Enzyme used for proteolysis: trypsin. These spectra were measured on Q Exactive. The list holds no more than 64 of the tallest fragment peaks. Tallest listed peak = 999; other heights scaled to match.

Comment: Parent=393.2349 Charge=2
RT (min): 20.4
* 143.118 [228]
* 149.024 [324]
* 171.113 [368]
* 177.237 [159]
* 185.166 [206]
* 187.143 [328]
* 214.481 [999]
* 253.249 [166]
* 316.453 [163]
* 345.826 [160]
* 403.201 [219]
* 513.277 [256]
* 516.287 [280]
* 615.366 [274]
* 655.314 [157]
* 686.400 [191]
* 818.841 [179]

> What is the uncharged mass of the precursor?
A neutral mass of 784.455 Da follows from (m/z − 1.00728) × 2.

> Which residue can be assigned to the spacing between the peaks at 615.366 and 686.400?
The gap amounts to 71.034; the matching residue is alanine (A) at residue mass 71.037.

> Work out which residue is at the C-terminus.
Arginine, written R.

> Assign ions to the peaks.
403.201 (y4), 516.287 (y5), 615.366 (y6), 686.400 (y7), 171.113 (b2), 143.118 (a2)

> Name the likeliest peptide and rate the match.
VAVLGGNR (very high, 99%)